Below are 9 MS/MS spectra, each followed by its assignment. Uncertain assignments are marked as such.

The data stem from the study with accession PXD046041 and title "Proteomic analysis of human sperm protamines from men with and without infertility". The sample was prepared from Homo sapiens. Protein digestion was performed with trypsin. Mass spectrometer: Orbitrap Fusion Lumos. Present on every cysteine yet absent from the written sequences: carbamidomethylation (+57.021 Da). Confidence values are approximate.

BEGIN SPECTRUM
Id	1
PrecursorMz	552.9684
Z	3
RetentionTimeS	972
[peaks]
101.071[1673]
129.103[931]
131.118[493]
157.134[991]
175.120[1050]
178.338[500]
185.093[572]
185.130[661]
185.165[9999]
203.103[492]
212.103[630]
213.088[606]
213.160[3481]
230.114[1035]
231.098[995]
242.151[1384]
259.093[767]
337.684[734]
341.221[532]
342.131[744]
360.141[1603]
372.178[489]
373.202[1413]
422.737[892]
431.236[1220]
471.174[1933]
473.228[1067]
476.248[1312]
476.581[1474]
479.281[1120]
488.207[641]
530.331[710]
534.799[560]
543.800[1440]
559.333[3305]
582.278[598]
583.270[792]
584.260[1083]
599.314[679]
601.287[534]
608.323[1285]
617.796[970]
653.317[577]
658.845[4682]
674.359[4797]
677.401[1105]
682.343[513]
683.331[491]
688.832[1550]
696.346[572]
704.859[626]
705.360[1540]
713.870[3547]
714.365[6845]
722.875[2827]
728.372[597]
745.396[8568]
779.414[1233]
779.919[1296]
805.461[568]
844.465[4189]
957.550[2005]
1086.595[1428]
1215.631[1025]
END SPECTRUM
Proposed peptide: LNITEEQQ[Deamidated]AVLNRK
Confidence: outside chance, 30%
Next best: LNITEEQ[Deamidated]QAVLNRK - outside chance, 30%; LNITEEQQAVLN[Deamidated]RK - outside chance, 10%
Annotation (top candidate): 101.071 imm. Q | 129.103 y1-H2O | 341.221 b3 | 479.281 y8++ | 534.799 y9-H2O++ | 543.800 y9++ | 599.314 y10-H2O++ | 608.323 y10++ | 658.845 y11++ | 682.343 b6-H2O | 683.331 b6-NH3 | 957.550 y8 | 1086.595 y9 | 1215.631 y10

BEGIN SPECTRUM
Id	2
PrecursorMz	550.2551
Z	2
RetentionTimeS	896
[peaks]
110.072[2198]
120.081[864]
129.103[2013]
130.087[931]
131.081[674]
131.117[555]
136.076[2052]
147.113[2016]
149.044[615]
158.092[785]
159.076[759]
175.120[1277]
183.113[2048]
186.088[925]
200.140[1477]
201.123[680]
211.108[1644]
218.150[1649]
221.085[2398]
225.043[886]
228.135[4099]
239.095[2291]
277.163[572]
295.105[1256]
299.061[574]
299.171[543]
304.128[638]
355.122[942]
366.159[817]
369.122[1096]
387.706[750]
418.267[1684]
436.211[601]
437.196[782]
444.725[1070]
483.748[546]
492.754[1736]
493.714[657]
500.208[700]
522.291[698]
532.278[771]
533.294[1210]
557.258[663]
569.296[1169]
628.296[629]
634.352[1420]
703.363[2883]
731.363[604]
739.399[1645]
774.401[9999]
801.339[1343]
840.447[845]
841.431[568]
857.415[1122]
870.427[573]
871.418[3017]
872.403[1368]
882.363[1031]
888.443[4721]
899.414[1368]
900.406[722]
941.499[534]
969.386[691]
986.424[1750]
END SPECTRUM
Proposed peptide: INAS[Phospho]TDSLAK
Confidence: secure, 98%
Next best: nothing close
PTMs: phosphorylation on S4
Precursor error: -0.2 ppm
Bond coverage: 7 of 9
Annotation: 129.103 y1-H2O | 130.087 y1-NH3 | 147.113 y1 | 158.092 NA-CO internal | 186.088 NA internal | 200.140 a2 | 201.123 y2-NH3 | 211.108 b2-NH3 | 218.150 y2 | 228.135 b2 | 299.171 b3 | 387.706 y8-H3PO4++ | 418.267 y4 | 444.725 y9-H3PO4++ | 493.714 y9++ | 533.294 y5 | 703.363 y7-H3PO4 | 774.401 y8-H3PO4 | 801.339 y7 | 882.363 b8 | 888.443 y9-H3PO4 | 969.386 y9-NH3 | 986.424 y9

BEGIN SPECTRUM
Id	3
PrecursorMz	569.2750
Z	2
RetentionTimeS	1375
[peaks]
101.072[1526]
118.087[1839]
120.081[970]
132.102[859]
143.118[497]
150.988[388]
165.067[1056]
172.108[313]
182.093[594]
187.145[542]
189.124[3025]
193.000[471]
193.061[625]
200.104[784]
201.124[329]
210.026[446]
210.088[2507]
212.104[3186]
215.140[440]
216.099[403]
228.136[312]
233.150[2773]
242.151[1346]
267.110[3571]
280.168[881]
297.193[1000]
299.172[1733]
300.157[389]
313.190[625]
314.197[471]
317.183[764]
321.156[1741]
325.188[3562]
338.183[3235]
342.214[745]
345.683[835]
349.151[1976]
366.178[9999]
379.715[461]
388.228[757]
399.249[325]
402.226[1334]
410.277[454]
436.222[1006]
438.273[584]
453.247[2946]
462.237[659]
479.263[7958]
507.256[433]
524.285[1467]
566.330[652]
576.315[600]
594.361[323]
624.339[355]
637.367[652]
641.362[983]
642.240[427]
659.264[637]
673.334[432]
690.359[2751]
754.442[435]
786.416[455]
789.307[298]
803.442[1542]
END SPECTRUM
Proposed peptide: TNAENEFVTI
Confidence: favoured, 70%
Next best: nothing close
Annotation: 120.081 imm. F | 132.102 y1 | 215.140 y2-H2O | 216.099 b2 | 233.150 y2 | 642.240 b6-NH3 | 659.264 b6 | 789.307 b7-NH3

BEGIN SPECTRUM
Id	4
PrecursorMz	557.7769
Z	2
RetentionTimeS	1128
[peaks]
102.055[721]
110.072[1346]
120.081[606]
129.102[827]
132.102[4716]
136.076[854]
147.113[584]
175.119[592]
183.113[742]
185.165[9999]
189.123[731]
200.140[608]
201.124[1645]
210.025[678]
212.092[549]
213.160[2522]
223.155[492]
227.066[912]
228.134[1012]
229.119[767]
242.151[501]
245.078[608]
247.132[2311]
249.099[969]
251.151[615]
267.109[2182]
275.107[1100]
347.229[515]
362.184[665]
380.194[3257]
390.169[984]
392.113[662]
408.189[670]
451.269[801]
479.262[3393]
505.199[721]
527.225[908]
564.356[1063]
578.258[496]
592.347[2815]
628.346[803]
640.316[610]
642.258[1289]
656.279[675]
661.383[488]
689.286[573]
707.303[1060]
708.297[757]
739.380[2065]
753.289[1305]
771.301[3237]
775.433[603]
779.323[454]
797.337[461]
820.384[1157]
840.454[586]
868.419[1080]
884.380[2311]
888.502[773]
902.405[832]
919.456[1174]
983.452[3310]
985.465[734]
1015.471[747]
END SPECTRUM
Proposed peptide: VIEHIM[Oxidation]EDL
Confidence: secure, 99%
Next best: nothing close
PTMs: oxidation on M6
Precursor error: +1.5 ppm
Bond coverage: 7 of 8
Annotation: 102.055 imm. E | 110.072 imm. H | 132.102 y1 | 185.165 a2 | 213.160 b2 | 223.155 HI-CO internal | 227.066 ED-H2O internal | 229.119 y2-H2O | 245.078 ED internal | 247.132 y2 | 249.099 EH-H2O internal | 251.151 HI internal | 267.109 EH internal | 362.184 IEH-H2O internal | 380.194 IEH internal | 390.169 IM[Oxidation]E internal | 392.113 M[Oxidation]ED internal | 451.269 a4 | 479.262 b4 | 505.199 y4-H2O | 592.347 b5 | 739.380 b6 | 868.419 b7 | 884.380 y7-H2O | 902.405 y7 | 919.456 b8-CH4SO | 983.452 b8 | 1015.471 y8

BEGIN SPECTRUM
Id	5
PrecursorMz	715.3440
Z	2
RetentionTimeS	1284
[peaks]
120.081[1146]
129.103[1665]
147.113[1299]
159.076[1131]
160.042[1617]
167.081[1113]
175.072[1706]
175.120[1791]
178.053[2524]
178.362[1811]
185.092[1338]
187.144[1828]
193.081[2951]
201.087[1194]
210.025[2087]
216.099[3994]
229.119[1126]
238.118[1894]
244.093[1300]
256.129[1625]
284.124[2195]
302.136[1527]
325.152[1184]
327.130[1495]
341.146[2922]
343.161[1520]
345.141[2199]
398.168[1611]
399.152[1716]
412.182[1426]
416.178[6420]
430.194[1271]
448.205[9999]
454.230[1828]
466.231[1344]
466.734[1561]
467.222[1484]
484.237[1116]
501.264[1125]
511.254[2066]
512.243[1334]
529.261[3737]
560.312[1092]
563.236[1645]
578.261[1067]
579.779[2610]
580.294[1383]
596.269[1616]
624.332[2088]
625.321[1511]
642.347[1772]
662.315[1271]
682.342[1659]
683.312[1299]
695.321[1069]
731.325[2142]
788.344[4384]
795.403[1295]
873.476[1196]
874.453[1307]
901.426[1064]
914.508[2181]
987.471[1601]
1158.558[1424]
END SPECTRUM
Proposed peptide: NTEALLGPADPSASS
Confidence: secure, 99%
Next best: nothing close
PTMs: none
Precursor error: +0.1 ppm
Bond coverage: 9 of 14
Annotation: 159.076 SA internal | 167.081 PS-H2O internal | 175.072 y2-H2O | 185.092 PS internal | 193.081 y2 | 201.087 EA internal | 216.099 b2 | 238.118 PSA-H2O internal | 256.129 PSA internal | 284.124 PAD internal | 302.136 TEA internal | 327.130 b3-H2O | 341.146 GPAD internal | 343.161 PSAS internal | 345.141 b3 | 398.168 b4-H2O | 399.152 b4-NH3 | 416.178 b4 | 430.194 y5-H2O | 448.205 y5 | 501.264 a5 | 511.254 b5-H2O | 529.261 b5 | 563.236 y6 | 624.332 b6-H2O | 625.321 b6-NH3 | 642.347 b6 | 682.342 b7-NH3 | 731.325 y8 | 788.344 y9 | 901.426 y10

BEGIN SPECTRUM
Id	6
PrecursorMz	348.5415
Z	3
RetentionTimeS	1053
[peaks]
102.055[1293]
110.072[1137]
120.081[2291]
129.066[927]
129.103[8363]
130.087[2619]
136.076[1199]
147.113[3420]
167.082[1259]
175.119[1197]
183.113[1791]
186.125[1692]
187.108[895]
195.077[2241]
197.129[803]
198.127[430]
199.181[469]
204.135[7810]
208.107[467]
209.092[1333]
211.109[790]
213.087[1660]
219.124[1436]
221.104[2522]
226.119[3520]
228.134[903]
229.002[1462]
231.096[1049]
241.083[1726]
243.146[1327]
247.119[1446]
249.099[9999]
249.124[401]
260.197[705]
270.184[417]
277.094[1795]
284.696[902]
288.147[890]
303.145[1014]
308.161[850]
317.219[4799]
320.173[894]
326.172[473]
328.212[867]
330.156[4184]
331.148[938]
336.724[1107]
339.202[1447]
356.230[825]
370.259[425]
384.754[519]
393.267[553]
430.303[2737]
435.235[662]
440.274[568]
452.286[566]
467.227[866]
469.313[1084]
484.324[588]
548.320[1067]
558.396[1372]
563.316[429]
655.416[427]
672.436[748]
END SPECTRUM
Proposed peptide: EELNKLLGK
Confidence: secure, 99%
Next best: nothing close
PTMs: none
Precursor error: +0.4 ppm
Bond coverage: 7 of 8
Annotation: 102.055 a1 | 129.103 y1-H2O | 130.087 y1-NH3 | 147.113 y1 | 186.125 y2-H2O | 187.108 y2-NH3 | 204.135 y2 | 231.096 a2 | 241.083 b2-H2O | 317.219 y3 | 328.212 y6-NH3++ | 336.724 y6++ | 356.230 LNK internal | 384.754 y7-NH3++ | 393.267 y7++ | 430.303 y4 | 469.313 LNKL internal | 558.396 y5 | 655.416 y6-NH3 | 672.436 y6

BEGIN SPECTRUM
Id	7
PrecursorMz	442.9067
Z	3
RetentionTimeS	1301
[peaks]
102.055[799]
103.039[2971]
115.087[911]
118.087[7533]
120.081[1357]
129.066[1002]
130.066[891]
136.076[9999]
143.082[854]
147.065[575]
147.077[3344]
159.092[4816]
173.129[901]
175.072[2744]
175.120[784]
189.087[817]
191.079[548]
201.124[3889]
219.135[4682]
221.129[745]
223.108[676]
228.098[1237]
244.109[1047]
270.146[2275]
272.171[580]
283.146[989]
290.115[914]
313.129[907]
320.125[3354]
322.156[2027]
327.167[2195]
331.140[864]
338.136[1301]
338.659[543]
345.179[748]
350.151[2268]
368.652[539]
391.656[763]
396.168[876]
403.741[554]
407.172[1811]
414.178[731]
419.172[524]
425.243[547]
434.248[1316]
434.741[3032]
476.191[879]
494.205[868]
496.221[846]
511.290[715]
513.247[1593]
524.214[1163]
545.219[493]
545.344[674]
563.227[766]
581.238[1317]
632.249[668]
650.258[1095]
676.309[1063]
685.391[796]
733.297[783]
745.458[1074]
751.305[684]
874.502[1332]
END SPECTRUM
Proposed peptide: AAYFESLLEKR
Confidence: favoured, 80%
Next best: nothing close
Annotation: 102.055 imm. E | 115.087 a2 | 120.081 imm. F | 136.076 imm. Y | 143.082 b2 | 175.120 y1 | 511.290 y8++ | 545.344 y4 | 745.458 y6 | 874.502 y7

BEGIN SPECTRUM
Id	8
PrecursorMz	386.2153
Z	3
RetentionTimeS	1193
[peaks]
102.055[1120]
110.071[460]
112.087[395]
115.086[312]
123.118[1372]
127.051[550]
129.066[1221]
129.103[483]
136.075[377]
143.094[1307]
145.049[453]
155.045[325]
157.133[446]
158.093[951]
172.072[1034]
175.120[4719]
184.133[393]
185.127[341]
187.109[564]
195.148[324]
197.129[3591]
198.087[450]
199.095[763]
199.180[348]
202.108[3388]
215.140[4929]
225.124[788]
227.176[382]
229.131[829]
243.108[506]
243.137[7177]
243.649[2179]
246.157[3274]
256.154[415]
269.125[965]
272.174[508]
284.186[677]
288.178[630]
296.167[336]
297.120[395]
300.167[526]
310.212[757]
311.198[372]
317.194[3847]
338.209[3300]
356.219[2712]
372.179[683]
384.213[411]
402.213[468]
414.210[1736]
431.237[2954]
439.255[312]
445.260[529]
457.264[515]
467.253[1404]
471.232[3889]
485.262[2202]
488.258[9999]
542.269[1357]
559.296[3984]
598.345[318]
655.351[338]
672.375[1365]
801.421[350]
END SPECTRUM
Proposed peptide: EILELAGNAAR
Confidence: secure, 99%
Next best: nothing close
PTMs: none
Precursor error: -0.6 ppm
Bond coverage: 9 of 10
Annotation: 102.055 a1 | 112.087 imm. R-NH3 | 129.066 AG internal | 157.133 LA-CO internal | 158.093 y1-NH3 | 172.072 GN internal | 175.120 y1 | 185.127 LA internal | 199.180 IL-CO internal | 215.140 a2 | 225.124 b2-H2O | 227.176 IL internal | 229.131 y2-NH3 | 243.108 AGN internal | 243.137 b2 | 246.157 y2 | 300.167 y3-NH3 | 317.194 y3 | 338.209 b3-H2O | 356.219 b3 | 414.210 y4-NH3 | 431.237 y4 | 457.264 a4 | 467.253 b4-H2O | 471.232 y5-NH3 | 485.262 b4 | 488.258 y5 | 542.269 y6-NH3 | 559.296 y6 | 598.345 b5 | 655.351 y7-NH3 | 672.375 y7 | 801.421 y8

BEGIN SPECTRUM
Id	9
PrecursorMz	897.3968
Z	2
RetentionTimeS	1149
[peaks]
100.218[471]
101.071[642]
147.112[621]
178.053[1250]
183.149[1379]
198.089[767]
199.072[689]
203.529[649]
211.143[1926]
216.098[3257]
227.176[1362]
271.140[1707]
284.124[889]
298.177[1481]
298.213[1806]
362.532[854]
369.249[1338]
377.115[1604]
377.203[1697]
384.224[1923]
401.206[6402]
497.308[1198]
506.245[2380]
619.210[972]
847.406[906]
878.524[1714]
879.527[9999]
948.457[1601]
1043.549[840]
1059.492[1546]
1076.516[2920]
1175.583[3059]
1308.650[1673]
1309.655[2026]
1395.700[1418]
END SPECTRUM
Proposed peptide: SQCN[Deamidated]QVQDDLVETEK
Confidence: favoured, 70%
Next best: SQCNQ[Deamidated]VQDDLVETEK - outside chance, 15%
Annotation (top candidate): 101.071 imm. Q | 147.112 y1 | 198.089 b2-H2O | 199.072 b2-NH3 | 216.098 b2 | 377.203 y3 | 506.245 y4 | 619.210 b5 | 948.457 y8 | 1059.492 y9-NH3 | 1076.516 y9 | 1175.583 y10